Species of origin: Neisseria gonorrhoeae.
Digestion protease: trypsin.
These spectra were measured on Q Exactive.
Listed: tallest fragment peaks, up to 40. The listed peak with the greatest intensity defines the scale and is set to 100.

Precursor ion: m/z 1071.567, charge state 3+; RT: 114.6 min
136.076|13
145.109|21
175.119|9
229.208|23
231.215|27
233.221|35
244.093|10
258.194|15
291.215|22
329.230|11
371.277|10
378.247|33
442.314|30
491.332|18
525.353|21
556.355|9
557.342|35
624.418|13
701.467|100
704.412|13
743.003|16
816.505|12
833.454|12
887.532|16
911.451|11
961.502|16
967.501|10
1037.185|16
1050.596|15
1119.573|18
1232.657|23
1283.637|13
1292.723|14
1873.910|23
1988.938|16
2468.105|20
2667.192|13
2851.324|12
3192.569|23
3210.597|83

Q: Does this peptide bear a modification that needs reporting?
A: Yes, the peptide bears an iTRAQ 4-plex tag on the N-terminus and an iTRAQ 4-plex tag on K26.

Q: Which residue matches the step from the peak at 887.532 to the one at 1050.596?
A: Delta = 163.064; match: tyrosine (Y) (residue mass 163.063).

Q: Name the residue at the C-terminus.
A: K = lysine.

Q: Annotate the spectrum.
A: 291.22 y1; 378.25 y2; 491.33 y3; 701.47 y5; 887.53 y7; 1050.60 y8; 1292.72 y10; 258.19 b1; 329.23 b2; 442.31 b3; 557.34 b4; 704.41 b5; 833.45 b6; 961.50 b7; 1119.57 b9; 1232.66 b10; 244.09 int(DQ); 136.08 immonium Y; 145.11 cleaved tag

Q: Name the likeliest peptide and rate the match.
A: (itraq4)-IALDFEQTGISMDQQVLEYADPLLSK(itraq4)
Confidence: 90%
Runners-up: -

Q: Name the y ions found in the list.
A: y1, y2, y3, y5, y7, y8 and y10.